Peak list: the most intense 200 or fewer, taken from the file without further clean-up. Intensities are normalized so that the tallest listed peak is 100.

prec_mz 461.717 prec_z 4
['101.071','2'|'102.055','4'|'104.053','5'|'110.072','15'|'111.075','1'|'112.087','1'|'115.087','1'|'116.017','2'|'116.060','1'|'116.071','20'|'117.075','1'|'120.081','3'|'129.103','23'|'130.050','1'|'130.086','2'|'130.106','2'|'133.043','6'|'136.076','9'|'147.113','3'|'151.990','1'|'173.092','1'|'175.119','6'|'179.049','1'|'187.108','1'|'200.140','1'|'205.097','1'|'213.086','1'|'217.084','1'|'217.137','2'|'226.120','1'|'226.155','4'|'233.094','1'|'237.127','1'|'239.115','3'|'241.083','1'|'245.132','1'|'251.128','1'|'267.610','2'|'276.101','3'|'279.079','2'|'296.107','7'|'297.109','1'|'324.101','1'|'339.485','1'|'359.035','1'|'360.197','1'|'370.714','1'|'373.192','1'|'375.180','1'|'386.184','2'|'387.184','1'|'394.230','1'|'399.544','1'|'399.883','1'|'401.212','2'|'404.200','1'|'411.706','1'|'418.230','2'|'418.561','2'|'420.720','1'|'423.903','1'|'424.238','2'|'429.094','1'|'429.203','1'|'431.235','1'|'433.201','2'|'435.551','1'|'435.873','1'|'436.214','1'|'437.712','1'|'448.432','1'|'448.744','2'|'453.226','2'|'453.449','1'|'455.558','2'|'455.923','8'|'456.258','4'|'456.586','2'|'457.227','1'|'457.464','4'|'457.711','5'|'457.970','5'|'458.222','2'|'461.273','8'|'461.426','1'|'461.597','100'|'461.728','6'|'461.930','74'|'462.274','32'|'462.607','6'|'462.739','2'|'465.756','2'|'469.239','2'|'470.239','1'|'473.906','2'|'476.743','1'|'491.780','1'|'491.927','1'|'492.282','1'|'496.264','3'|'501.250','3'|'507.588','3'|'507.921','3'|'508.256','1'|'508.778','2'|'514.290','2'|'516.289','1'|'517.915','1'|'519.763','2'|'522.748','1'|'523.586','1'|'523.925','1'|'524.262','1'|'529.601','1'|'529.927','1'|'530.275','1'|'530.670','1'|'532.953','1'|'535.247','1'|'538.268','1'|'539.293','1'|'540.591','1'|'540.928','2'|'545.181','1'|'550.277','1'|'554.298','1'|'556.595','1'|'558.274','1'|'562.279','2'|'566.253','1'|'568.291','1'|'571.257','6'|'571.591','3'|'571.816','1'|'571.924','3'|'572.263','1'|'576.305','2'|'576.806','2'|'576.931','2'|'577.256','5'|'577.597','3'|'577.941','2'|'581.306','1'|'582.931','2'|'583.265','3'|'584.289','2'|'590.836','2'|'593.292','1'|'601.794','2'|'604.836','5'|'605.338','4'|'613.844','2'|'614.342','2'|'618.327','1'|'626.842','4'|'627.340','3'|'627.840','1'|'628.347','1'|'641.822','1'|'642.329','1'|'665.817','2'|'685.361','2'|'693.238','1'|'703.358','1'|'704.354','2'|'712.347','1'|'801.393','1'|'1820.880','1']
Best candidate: C[Carbamidomethyl]YTHMITHGNKPKC[Carbamidomethyl]P
ID confidence: very high, 99%
Modifications: carbamidomethylation on C1 and carbamidomethylation on C14; Formula: C78H122N24O22S3; Intensity explained: 19%; Backbone bonds with an ion: 10 of 14; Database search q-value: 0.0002; Precursor neutral mass: 1842.839 Da; Residues the ladder does not order: C1-Y2, H8-K11
Explained peaks: 104.05 [immonium M], 110.07 [immonium H], 111.08 [immonium H iso1], 116.07 [y1], 117.08 [y1 iso1], 133.04 [a1], 136.08 [immonium Y], 251.13 [y4^2], 276.10 [y2], 296.11 [a2], 297.11 [a2 iso1], 324.10 [b2], 386.18 [y3-H2O], 404.20 [y3], 457.46 [precursor-NH3^4], 457.71 [precursor-NH3^4 iso1], 469.24 [y8^2], 473.91 [y12^3], 501.25 [y4], 507.59 [y13^3], 507.92 [y13^3 iso1], 508.26 [y13^3 iso2], 519.76 [y9^2], 523.59 [b13^3], 523.93 [b13^3 iso1], 524.26 [b13^3 iso2], 576.31 [y10^2], 576.81 [y10^2 iso1], 576.93 [b14^3], 641.82 [y11^2], 642.33 [y11^2 iso1]

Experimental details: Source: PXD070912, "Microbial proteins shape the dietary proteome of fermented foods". Recorded for this sample: material: tempeh; extract: SDS lysate, S-Trap tryptic peptides. The protein sample was treated with trypsin for digestion. Fragmentation: HCD; instrument: Orbitrap Exploris 480.